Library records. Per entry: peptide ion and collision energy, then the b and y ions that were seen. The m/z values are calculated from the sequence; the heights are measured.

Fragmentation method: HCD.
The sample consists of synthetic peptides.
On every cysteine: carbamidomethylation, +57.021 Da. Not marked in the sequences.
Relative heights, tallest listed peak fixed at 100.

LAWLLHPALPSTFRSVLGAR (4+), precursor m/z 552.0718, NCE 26
175.119 1 y1
185.128 16 b2
303.178 1 y3
367.721 1 b6(2+)
371.208 4 b3
397.560 3 y11(3+)
416.247 1 b7(2+)
435.254 1 y12(3+)
451.766 1 b8(2+)
484.292 2 b4
491.284 6 y14(3+)
503.793 1 y9(2+)
536.970 11 y15(3+)
547.309 1 y10(2+)
574.665 7 y16(3+)
595.836 9 y11(2+)
597.376 1 b5
612.360 14 y17(3+)
652.378 3 y12(2+)
674.386 100 y18(3+)
687.896 2 y13(2+)
698.065 38 y19(3+)
734.435 1 b6
736.423 44 y14(2+)
804.952 7 y15(2+)
831.488 1 b7
861.494 4 y16(2+)
902.525 1 b8
918.036 1 y17(2+)
1015.609 1 b9

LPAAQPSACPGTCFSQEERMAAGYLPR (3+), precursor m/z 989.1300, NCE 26
175.119 1 y1
211.144 6 b2
272.172 1 y2
282.181 7 b3
353.218 11 b4
481.277 36 b5
517.782 1 y9(2+)
578.330 1 b6
736.399 2 b8
896.429 4 b9
907.919 1 y15(2+)
1035.480 18 y18(2+)
1115.495 8 y19(2+)
1151.014 4 y20(2+)
1194.530 8 y21(2+)
1243.057 100 y22(2+)
1307.086 9 y23(2+)
1342.604 5 y24(2+)
1378.123 4 y25(2+)

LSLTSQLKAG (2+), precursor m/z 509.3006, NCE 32
147.076 21 y2
201.123 94 b2
258.661 1 y5(2+)
275.171 64 y3
302.177 14 y6(2+)
314.207 5 b3
352.701 5 y7(2+)
388.255 36 y4
409.243 7 y8(2+)
415.255 13 b4
452.759 1 y9(2+)
471.785 1 b9(2+)
516.314 18 y5
603.346 81 y6
630.346 21 b6
704.394 100 y7
743.430 8 b7
817.478 60 y8
904.510 71 y9

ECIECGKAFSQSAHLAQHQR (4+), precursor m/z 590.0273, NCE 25
175.119 4 y1
290.081 10 b2
303.178 2 y2
376.712 2 y6(2+)
403.165 3 b3
421.550 4 y11(3+)
440.236 2 y3
445.241 4 y7(2+)
470.573 5 y12(3+)
480.760 2 y8(2+)
524.276 14 y9(2+)
536.950 2 y14(3+)
555.957 24 y15(3+)
568.295 5 y4
588.305 5 y10(2+)
609.301 56 y16(3+)
631.821 27 y11(2+)
639.332 5 y5
652.315 100 y17(3+)
690.010 84 y18(3+)
705.355 13 y12(2+)
740.874 11 y13(2+)
743.353 7 y19(3+)
752.416 3 y6
913.447 3 y16(2+)

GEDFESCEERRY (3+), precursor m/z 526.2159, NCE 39
182.081 15 y1
187.071 81 b2
247.645 25 y3(2+)
302.098 23 b3
312.167 19 y4(2+)
338.182 16 y2
376.688 5 y5(2+)
456.703 10 y6(2+)
494.283 19 y3
500.219 88 y7(2+)
564.741 66 y8(2+)
623.326 3 y4
638.275 100 y9(2+)
695.788 74 y10(2+)
999.431 2 y7

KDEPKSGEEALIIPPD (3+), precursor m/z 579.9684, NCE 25
134.045 1 y1
231.098 22 y2
244.129 1 b2
328.150 100 y3
373.172 5 b3
441.234 1 y4
470.225 1 b4
536.251 3 b10(2+)
592.793 34 b11(2+)
598.320 1 b5
649.335 62 b12(2+)
683.367 1 y13(2+)
705.877 31 b13(2+)
742.373 1 b7
747.888 1 y14(2+)
754.404 4 b14(2+)
871.416 1 b8
1000.458 1 b9
1071.495 1 b10
1184.579 3 b11
1297.663 4 b12

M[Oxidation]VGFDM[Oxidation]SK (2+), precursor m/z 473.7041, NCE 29
147.113 4 y1
234.145 7 y2
247.111 20 b2
304.133 6 b3
381.180 13 y3
400.186 3 y7(2+)
451.201 1 b4
496.207 17 y4
566.228 1 b5
643.276 11 y5
700.297 100 y6
799.365 11 y7

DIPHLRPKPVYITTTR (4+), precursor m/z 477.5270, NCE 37
175.119 34 y1
189.111 1 y3(2+)
229.118 9 b2
239.635 1 y4(2+)
276.167 14 y2
377.214 32 y3
377.708 2 y6(2+)
475.769 3 y8(2+)
478.262 100 y4
482.293 11 y12(3+)
527.979 11 y13(3+)
560.330 12 y14(3+)
591.346 36 y5
658.877 2 b11(2+)
666.393 3 y11(2+)
722.935 20 y12(2+)
754.409 31 y6
791.465 17 y13(2+)
853.478 7 y7
950.531 4 y8
1175.678 2 y10

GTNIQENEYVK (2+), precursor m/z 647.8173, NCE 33
147.113 39 y1
159.076 18 b2
246.181 20 y2
273.119 53 b3
386.203 18 b4
409.245 25 y3
511.761 3 y8(2+)
538.287 10 y4
652.330 27 y5
781.373 66 y6
909.431 100 y7
1022.515 31 y8
1136.558 12 y9

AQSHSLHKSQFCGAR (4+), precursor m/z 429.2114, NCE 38
175.119 96 y1
200.103 19 b2
246.156 13 y2
303.178 90 y3
445.236 7 b8(2+)
463.208 77 y4
477.235 12 y8(2+)
545.764 23 y9(2+)
602.306 7 y10(2+)
610.277 51 y5
645.822 9 y11(2+)
738.335 28 y6
825.367 100 y7
889.464 7 b8
953.462 36 y8